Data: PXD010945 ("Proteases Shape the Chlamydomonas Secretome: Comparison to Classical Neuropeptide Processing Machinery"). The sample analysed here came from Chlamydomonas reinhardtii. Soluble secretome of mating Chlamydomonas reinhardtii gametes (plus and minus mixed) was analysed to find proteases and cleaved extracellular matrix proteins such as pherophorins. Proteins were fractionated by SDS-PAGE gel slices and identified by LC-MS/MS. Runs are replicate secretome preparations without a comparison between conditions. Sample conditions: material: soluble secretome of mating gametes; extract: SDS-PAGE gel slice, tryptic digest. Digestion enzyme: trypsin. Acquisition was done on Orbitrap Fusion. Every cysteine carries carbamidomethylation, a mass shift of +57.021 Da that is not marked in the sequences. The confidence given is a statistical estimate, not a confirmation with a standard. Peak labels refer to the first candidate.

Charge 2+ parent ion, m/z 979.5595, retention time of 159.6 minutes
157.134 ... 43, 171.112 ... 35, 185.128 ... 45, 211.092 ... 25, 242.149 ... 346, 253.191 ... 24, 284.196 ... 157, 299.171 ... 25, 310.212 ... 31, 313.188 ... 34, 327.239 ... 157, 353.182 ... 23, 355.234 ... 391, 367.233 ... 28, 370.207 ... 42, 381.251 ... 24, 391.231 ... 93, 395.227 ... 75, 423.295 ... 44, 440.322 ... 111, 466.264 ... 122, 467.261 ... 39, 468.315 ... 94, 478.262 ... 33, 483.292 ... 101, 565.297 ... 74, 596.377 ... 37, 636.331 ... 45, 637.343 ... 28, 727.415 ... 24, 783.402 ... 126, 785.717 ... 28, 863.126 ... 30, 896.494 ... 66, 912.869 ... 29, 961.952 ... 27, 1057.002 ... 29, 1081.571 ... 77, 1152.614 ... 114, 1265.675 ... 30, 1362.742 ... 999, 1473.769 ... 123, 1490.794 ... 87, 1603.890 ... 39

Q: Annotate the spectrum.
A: 157.134: LA-CO internal, 171.112: b2+, 185.128: LA internal, 242.149: LQ internal, 284.196: b3+, 299.171: IAN internal, 313.188: ALQ internal, 327.239: a4+, 355.234: b4+, 370.207: IANA internal, 391.231: y3+, 440.322: a5+, 467.261: PIANA internal, 468.315: b5+, 478.262: y4+, 565.297: y5+, 596.377: b6+, 636.331: y6+, 783.402: y7+, 896.494: y8+, 1081.571: y10+, 1152.614: y11+, 1265.675: y12+, 1362.742: y13+, 1473.769: y14-NH3+, 1490.794: y14+, 1603.890: y15+

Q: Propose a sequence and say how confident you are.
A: IGLALQPIANALFASSPFK
Certainty: confident

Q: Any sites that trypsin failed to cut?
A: No missed sites.

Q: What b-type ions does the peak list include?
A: b2, b3, b4, b5 and b6.

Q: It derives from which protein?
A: Glutamate--cysteine ligase (CHLRE_02g077100v5, A8IA77), residues 228 to 246.

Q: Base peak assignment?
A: The identity of the m/z 1362.742 peak is y13+: the last 13 residues (PIANALFASSPFK), charge 1+.